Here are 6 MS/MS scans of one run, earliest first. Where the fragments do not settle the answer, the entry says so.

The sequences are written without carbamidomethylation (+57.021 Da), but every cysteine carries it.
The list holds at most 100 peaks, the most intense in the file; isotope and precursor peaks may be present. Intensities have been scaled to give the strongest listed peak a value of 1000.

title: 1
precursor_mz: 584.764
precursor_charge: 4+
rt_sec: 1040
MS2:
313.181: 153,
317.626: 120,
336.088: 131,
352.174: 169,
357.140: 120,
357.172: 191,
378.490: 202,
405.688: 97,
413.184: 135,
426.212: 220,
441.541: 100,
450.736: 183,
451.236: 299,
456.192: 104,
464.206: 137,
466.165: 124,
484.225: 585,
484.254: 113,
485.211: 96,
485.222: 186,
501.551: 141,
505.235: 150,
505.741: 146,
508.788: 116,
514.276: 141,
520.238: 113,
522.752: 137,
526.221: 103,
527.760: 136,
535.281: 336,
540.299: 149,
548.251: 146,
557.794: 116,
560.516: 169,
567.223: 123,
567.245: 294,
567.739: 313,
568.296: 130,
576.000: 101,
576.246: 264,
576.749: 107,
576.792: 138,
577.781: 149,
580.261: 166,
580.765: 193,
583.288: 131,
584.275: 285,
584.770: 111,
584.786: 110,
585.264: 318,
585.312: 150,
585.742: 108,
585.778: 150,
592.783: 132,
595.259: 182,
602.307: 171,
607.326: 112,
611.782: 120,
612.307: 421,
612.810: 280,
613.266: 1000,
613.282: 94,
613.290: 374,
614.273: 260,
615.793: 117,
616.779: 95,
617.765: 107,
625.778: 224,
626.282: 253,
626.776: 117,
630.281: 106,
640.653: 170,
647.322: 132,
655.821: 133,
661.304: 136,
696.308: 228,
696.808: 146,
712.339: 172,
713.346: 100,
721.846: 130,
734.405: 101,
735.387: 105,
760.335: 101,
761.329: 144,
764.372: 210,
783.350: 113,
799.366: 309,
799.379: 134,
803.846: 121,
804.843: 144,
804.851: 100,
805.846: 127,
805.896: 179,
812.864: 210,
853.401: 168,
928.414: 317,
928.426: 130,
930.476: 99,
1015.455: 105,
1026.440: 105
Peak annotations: y_4 484.225, y_5 +E 613.266, y_6 +V 712.339, y_7 +S 799.366, y_8 +E 928.414, y_9 +S 1015.455, b_4 514.276, b_9²⁺ 576.246, b_10²⁺ +V 625.778, b_11²⁺ +A 661.304, b_14²⁺ +SES 812.864, y_3-NH3 352.174, y_5-H2O 595.259, y_8-NH3²⁺ 456.192, b_9-H2O²⁺ 567.245, b_9-NH3²⁺ 567.739, b_10-H3PO4²⁺ 576.792, b_10-H2O²⁺ 616.779, b_11-H3PO4²⁺ 612.307, b_12-H3PO4²⁺ 655.821, b_12-NH3²⁺ 696.308, b_13-H2O²⁺ 760.335, b_14-H2O²⁺ 803.846, parent-H2O⁴⁺ 580.261, b_9²⁺ 13C 576.749, b_11-H3PO4²⁺ 13C 612.810, y_5 13C 614.273, b_10²⁺ 13C 626.282, b_12-NH3²⁺ 13C 696.808, y_6 13C 713.346
Assignment: RNSRT[+79.9663]EEPTVASESVEN[+0.9840]GHR (35%)

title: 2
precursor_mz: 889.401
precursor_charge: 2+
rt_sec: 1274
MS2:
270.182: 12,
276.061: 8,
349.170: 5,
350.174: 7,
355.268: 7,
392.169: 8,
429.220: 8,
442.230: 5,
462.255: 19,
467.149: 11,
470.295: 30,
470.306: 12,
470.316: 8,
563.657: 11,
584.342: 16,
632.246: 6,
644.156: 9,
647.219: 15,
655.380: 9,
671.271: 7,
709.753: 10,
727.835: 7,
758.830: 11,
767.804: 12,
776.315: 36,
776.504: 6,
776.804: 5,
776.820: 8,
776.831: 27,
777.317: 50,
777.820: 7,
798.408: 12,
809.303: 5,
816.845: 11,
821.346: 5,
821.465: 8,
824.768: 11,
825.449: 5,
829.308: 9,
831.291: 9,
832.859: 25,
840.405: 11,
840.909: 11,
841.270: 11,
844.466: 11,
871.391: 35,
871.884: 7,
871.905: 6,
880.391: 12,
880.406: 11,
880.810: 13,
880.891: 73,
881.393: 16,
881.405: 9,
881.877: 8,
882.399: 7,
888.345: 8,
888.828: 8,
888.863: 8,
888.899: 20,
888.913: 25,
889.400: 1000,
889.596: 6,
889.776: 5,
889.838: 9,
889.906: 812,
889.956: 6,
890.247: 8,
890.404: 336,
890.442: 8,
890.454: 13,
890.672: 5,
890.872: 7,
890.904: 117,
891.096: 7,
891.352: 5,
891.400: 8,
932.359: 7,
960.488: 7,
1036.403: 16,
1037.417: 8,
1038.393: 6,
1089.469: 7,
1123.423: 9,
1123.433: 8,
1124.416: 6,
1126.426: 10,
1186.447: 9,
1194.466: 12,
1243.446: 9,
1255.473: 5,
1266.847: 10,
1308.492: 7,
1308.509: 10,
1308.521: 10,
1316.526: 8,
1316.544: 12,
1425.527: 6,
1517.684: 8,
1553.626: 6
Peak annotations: y_3 +SDK 349.170, y_4 +L 462.255, y_8 1036.403, y_9 +S 1123.423, y_10 +A 1194.466, y_11 +N 1308.492, y_13²⁺ +KN[+0.9840] 776.315, y_14²⁺ +I 832.859, b_3 +LIK 355.268, b_4 +N[+0.9840] 470.295, b_5 +N 584.342, b_6 +A 655.380, b_11 1316.544, b_13²⁺ +LS 758.830, y_13-NH3²⁺ 767.804, b_8-H3PO4 825.449, parent-H3PO4²⁺ 840.405, parent-H2O²⁺ 880.391, parent-NH3²⁺ 880.891, parent²⁺ 889.400, y_13²⁺ 13C 776.820, parent-H3PO4²⁺ 13C 840.909, parent-NH3²⁺ 13C 881.393
Assignment: LIKN[+0.9840]NAST[+79.9663]DYDLSDK (55%)

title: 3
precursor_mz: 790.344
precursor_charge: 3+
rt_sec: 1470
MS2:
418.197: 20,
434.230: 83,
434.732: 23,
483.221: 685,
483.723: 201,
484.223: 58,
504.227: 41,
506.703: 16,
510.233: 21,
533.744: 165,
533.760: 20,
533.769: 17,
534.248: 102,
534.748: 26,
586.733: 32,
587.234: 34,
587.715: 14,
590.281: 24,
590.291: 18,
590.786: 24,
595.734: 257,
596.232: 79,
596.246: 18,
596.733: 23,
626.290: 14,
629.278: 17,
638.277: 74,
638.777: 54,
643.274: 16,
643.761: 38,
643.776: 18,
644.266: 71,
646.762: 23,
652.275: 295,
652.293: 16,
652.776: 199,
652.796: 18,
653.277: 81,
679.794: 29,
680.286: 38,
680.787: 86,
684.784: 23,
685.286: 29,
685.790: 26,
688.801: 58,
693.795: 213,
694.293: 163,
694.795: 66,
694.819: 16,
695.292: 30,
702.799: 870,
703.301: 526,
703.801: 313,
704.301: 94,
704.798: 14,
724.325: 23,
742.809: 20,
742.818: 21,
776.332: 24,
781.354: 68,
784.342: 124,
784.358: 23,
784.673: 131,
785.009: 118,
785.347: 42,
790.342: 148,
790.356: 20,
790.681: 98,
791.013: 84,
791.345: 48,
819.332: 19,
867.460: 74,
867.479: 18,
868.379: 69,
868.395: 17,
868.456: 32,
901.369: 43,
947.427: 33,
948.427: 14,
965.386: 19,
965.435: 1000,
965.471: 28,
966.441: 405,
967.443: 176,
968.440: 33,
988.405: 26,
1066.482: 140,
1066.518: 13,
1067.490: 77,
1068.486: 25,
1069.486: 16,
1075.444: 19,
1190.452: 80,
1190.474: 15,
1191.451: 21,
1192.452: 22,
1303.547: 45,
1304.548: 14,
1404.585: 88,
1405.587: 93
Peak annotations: y_4 510.233, y_6 +DV 724.325, y_7 +G 781.354, y_8 +S 868.379, y_9 +P 965.435, y_9²⁺ 483.221, y_10 +T 1066.482, y_10²⁺ 533.744, y_11²⁺ +L 590.291, b_5 644.266, b_7 +EQ 901.369, b_8 +S 988.405, b_9 +S 1075.444, b_10 +D 1190.452, b_10²⁺ 595.734, b_11 +L 1303.547, b_11²⁺ 652.275, b_12 +T 1404.585, b_12²⁺ 702.799, y_9-H3PO4 867.460, y_9-H2O 947.427, y_9-H3PO4²⁺ 434.230, b_10-H2O²⁺ 586.733, b_11-H2O²⁺ 643.274, b_11-NH3²⁺ 643.761, b_12-H2O²⁺ 693.795, b_13-NH3²⁺ 742.809, parent-H2O³⁺ 784.342, parent³⁺ 790.342, y_9-H3PO4²⁺ 13C 434.732, y_9²⁺ 13C 483.723, y_9²⁺ 13C2 484.223, y_10²⁺ 13C 534.248, y_10²⁺ 13C2 534.748, b_10-H2O²⁺ 13C 587.234, b_10²⁺ 13C 596.232, b_10²⁺ 13C2 596.733, b_11-H2O²⁺ 13C 643.776, b_11²⁺ 13C 652.776, b_11²⁺ 13C2 653.277, b_12-H2O²⁺ 13C 694.293, b_12-H2O²⁺ 13C2 694.795, b_12-H2O²⁺ 13C3 695.292, b_12²⁺ 13C 703.301, b_12²⁺ 13C2 703.801, b_12²⁺ 13C3 704.301, parent-H2O³⁺ 13C 784.673, parent-H2O³⁺ 13C2 785.009, parent-H2O³⁺ 13C3 785.347, parent³⁺ 13C 790.681, parent³⁺ 13C2 791.013, parent³⁺ 13C3 791.345, y_9-H2O 13C 948.427, y_9 13C 966.441, y_9 13C2 967.443, y_9 13C3 968.440, y_10 13C 1067.490, y_10 13C2 1068.486, y_10 13C3 1069.486, b_10 13C 1191.451, b_10 13C2 1192.452, b_11 13C 1304.548, b_12 13C 1405.587
Assignment: DNEEREQSSDLTPSGDVS[+79.9663]PVK (99%)
Protein: Microprocessor complex subunit DGCR8 (DGCR8, Q8WYQ5); Location: 360-380

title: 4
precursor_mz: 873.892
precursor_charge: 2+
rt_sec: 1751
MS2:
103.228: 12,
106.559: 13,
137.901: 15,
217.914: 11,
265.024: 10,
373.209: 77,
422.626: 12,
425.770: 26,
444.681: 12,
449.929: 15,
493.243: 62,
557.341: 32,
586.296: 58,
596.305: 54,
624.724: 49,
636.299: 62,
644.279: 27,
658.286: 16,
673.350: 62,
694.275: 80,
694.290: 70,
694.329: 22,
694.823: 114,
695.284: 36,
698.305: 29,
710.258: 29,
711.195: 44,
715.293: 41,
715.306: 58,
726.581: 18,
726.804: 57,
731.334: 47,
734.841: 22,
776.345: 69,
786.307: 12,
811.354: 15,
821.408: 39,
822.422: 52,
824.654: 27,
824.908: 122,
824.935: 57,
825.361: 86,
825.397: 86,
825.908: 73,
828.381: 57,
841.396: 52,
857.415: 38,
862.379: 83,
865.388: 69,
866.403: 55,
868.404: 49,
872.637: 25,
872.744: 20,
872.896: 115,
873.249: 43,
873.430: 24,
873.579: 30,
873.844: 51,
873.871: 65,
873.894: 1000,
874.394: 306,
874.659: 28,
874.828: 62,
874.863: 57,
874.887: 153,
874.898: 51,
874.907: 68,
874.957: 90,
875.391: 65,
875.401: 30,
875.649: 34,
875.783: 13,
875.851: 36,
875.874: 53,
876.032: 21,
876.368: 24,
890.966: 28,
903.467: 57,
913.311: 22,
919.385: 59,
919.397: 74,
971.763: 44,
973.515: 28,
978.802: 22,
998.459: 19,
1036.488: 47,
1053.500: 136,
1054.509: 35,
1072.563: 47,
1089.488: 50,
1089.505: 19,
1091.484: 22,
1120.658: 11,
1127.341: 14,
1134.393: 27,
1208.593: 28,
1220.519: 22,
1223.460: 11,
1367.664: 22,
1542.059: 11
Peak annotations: y_3 +PEK 373.209, y_6 +PGS[+79.9663] 694.275, y_8 +PA 862.379, y_9 +G 919.397, y_11 +GL 1089.505, y_16²⁺ 825.361, b_6 658.286, b_7 +G 715.306, b_8 +L 828.381, b_11 +GPA 1053.500, y_6-H3PO4 596.305, y_9-H3PO4 821.408, b_8-NH3 811.354, b_9-NH3 868.404, b_11-NH3 1036.488, parent-H3PO4²⁺ 824.908, parent-NH3²⁺ 865.388, parent²⁺ 873.894, parent²⁺ 13C 874.394, b_11 13C 1054.509
Assignment: PVSMENGLGPAPGS[+79.9663]PEK (55%)

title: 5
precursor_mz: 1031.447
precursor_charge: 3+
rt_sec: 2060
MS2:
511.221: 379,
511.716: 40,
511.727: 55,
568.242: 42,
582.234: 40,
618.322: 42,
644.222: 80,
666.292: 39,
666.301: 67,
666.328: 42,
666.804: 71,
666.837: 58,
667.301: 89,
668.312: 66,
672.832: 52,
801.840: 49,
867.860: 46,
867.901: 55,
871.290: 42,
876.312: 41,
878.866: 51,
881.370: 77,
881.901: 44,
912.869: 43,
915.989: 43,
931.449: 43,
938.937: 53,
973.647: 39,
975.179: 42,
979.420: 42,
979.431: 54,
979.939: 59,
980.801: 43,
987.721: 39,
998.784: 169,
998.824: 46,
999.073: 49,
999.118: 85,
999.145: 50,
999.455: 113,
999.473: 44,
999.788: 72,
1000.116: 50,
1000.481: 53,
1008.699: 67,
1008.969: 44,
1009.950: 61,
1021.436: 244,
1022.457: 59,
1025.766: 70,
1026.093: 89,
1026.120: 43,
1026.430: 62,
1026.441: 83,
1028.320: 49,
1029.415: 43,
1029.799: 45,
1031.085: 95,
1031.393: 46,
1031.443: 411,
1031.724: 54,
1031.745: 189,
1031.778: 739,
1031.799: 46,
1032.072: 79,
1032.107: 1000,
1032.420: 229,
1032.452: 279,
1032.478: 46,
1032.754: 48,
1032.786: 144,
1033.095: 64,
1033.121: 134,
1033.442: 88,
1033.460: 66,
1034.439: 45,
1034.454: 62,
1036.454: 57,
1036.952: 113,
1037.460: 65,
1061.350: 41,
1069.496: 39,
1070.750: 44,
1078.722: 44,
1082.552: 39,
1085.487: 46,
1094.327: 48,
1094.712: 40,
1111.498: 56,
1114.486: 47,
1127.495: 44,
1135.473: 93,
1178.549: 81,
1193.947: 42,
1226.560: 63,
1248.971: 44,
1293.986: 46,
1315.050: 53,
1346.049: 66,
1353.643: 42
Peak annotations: none made
Assignment: no reliable match

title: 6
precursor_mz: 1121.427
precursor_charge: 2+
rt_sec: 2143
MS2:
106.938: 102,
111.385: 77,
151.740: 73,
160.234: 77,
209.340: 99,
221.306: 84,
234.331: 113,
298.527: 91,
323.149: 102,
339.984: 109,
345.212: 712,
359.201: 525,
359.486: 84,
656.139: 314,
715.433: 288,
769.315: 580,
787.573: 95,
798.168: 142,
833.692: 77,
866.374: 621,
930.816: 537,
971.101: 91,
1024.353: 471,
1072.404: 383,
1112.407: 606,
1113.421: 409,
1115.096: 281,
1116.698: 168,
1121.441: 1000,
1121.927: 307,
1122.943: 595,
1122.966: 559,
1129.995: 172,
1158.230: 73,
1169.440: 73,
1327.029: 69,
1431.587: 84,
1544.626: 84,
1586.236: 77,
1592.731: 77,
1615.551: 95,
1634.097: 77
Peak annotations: b_9 1072.404, parent-H2O²⁺ 1112.407
Assignment: YFDEGRGSCPFGGN[+0.9840]CFY[+79.9663]K (20%) / YFDEGRGSCPFGGNCFY[+79.9663]K picked at isotope +1 (10%)

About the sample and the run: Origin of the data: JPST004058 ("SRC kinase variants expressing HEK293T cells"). The sample was sourced from Homo sapiens. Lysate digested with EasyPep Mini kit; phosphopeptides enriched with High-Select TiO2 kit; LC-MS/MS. Conditions of this sample: strain: HEK293T; material: cell lysate; extract: TiO2 phosphopeptide enrichment. Proteolysis was carried out with trypsin.